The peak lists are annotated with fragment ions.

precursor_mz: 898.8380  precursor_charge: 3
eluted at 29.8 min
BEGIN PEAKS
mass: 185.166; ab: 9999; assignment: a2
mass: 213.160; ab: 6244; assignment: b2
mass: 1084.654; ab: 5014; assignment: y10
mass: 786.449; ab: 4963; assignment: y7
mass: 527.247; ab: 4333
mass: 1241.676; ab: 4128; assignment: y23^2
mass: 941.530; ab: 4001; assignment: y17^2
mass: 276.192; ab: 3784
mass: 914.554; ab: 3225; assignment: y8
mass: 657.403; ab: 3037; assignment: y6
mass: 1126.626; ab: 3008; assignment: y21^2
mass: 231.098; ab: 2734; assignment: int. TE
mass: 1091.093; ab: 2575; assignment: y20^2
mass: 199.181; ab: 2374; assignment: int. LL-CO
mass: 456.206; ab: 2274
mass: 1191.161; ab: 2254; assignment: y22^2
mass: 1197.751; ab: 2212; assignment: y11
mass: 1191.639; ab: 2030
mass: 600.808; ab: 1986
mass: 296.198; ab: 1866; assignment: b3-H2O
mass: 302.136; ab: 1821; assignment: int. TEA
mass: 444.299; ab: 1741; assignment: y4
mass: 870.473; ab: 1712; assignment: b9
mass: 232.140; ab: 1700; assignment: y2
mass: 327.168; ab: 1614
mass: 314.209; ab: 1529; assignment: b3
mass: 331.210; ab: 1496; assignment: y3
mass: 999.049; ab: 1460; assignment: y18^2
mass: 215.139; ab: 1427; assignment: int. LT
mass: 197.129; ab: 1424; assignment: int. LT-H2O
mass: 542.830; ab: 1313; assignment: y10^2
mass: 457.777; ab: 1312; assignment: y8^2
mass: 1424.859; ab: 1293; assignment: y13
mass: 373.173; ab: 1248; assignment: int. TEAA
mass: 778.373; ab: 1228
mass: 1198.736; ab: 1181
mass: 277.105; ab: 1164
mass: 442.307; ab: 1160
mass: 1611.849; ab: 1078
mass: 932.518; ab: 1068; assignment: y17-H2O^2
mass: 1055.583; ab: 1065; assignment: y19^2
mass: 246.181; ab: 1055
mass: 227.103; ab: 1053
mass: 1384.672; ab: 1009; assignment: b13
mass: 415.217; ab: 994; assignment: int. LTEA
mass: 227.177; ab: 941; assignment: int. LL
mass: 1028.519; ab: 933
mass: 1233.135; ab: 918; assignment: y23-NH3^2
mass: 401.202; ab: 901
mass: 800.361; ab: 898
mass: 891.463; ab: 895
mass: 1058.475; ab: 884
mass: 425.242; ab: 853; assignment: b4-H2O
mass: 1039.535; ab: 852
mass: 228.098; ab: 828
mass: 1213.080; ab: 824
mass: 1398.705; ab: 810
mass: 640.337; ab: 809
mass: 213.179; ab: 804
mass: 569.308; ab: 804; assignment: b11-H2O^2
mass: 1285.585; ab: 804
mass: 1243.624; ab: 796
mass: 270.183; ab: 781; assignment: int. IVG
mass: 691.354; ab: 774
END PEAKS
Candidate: VLTEAAIN[+0.9840]GREDNLLGLKENVIVGR
Match confidence: confident
Not ruled out: n/a
Mods: deamidation on N8; Molecular formula: C116H200N34O39; Theoretical neutral mass: 2693.4712 Da; Mass error: +7.8 ppm; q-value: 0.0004; Species: Nitrospira moscoviensis; Residues the ladder does not order: V1-L2, R10-D12, G16-L17, N20-V21, G24-R25

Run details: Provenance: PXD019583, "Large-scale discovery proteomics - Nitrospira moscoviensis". Origin (species): Nitrospira moscoviensis. The sample: strain: M-1; genome: NZ_CP011801.1; material: cells; medium: NOB mineral salts medium with nitrite; setting: membrane bioreactor, steady state; extract: membrane protein fraction (DDM solubilised). For digestion, trypsin was used. Spectra were acquired on Q Exactive.